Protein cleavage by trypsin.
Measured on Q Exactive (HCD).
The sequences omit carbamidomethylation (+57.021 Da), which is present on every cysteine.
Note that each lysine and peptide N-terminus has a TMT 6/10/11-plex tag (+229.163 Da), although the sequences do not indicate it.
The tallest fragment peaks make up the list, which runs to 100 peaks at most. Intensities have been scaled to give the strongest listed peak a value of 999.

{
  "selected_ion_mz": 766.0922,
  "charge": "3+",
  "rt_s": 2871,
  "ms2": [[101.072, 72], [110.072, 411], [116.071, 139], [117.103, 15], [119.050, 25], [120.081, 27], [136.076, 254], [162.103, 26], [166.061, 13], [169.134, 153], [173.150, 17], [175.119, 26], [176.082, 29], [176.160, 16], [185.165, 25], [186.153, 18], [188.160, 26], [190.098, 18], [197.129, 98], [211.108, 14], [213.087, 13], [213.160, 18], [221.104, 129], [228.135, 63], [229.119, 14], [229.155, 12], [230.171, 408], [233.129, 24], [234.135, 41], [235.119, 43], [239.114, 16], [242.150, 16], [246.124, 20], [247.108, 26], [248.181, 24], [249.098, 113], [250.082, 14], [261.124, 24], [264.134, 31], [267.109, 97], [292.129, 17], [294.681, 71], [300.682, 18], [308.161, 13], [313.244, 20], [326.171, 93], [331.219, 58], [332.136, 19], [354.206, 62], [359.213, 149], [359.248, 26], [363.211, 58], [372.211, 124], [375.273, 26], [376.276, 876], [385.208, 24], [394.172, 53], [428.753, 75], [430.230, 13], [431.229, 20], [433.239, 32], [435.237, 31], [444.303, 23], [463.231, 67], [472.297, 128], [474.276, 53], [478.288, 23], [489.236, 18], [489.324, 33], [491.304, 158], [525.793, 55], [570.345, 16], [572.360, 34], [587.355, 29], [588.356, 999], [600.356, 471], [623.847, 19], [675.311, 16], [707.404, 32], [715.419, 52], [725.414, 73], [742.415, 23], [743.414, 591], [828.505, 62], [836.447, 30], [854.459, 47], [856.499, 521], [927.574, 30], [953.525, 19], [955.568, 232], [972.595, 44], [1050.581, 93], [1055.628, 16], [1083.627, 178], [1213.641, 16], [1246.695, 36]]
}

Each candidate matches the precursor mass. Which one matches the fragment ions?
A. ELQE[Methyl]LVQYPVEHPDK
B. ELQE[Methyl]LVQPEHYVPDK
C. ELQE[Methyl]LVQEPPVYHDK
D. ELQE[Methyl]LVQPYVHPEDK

ELQE[Methyl]LVQYPVEHPDK, listed as A. Counting the matched b and y ions gives 19 for A, 12 for B, 10 for C and 12 for D.

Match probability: 90%
Explained peaks: [(376.276, "y1"), (491.304, "y2"), (588.356, "y3"), (294.681, "y3 2+"), (725.414, "y4"), (363.211, "y4 2+"), (854.459, "y5"), (953.525, "y6"), (1050.581, "y7"), (525.793, "y7 2+"), (1213.641, "y8"), (359.213, "b1"), (472.297, "b2"), (600.356, "b3"), (743.414, "b4"), (856.499, "b5"), (955.568, "b6"), (1083.627, "b7"), (1246.695, "b8"), (359.248, "y1-NH3"), (474.276, "y2-NH3"), (570.345, "y3-H2O"), (707.404, "y4-H2O"), (354.206, "y4-H2O 2+"), (836.447, "y5-H2O"), (331.219, "a1"), (444.303, "a2"), (572.360, "a3"), (715.419, "a4"), (828.505, "a5"), (927.574, "a6"), (1055.628, "a7"), (169.134, "internal-PV-CO"), (185.165, "internal-LV-CO"), (197.129, "internal-PV"), (211.108, "internal-VE-H2O"), (213.087, "internal-PD"), (213.160, "internal-LV"), (228.135, "internal-VQ"), (229.119, "internal-VE"), (233.129, "internal-YP-CO"), (235.119, "internal-HP"), (239.114, "internal-EH-CO"), (242.150, "internal-LQ"), (249.098, "internal-EH-H2O"), (261.124, "internal-YP"), (264.134, "internal-QY-CO"), (267.109, "internal-EH"), (292.129, "internal-QY"), (308.161, "internal-PVE-H2O"), (326.171, "internal-PVE"), (385.208, "internal-LQE[Methyl]"), (463.231, "internal-PVEH"), (489.236, "internal-YPVE"), (675.311, "internal-PVEHPD"), (101.072, "immonium Q"), (110.072, "immonium H"), (136.076, "immonium Y"), (230.171, "intact tag")]